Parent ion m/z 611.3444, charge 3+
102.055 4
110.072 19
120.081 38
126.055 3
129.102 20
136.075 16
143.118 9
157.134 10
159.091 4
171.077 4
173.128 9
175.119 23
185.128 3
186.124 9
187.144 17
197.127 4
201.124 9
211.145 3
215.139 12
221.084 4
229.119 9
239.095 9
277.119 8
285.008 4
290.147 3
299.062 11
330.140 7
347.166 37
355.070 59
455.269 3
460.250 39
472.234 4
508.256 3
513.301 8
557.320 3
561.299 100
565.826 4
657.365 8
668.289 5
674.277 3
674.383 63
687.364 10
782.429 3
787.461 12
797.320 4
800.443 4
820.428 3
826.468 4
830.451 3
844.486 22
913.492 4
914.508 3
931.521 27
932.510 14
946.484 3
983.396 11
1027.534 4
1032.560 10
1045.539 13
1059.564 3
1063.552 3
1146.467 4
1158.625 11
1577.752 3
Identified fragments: 175.119 -> y1+ +R | 290.147 -> y2+ +D | 347.166 -> y3+ +G | 460.250 -> y4+ +I | 561.299 -> y5+ +T | 674.383 -> y6+ +L | 787.461 -> y7+ +L | 844.486 -> y8+ +G | 931.521 -> y9+ +S | 1032.560 -> y10+ +T | 186.124 -> b2+ +GK | 513.301 -> b5+ +DLV | 687.364 -> b7+ +SS | 800.443 -> b8+ +L | 1045.539 -> b11+ +TSG | 1158.625 -> b12+ +L | 330.140 -> y3-NH3+ | 657.365 -> y6-NH3+ | 826.468 -> y8-H2O+ | 914.508 -> y9-NH3+ | 782.429 -> b8-H2O+ | 1027.534 -> b11-H2O+ | 173.128 -> internal SL-CO | 187.144 -> internal LT-CO | 197.127 -> internal LT-H2O | 201.124 -> internal SL | 215.139 -> internal LT | 229.119 -> internal DL
Proposed sequence: GKDLVSSLTSGLLTIGDR
Confidence in the match: 98%
Formula: C78H138N22O28; Error: +3.4 ppm; Backbone bonds with an ion: 13 of 17; Taxon: Homo sapiens; Observed mass: 1831.011 Da; Residues whose order the peaks leave open: G1-K2, D3-V5

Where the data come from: The origin of the sample is Homo sapiens. The sample: extract: diGly (K-epsilon-GG) ubiquitin remnant enrichment; method: triplex SILAC (light/medium/heavy), basic reversed-phase fractionation, Q Exactive; silac mix: light lenalidomide 1 uM, medium lenalidomide 0.1 uM, heavy DMSO; fraction: 1. Fragmentation mode: HCD.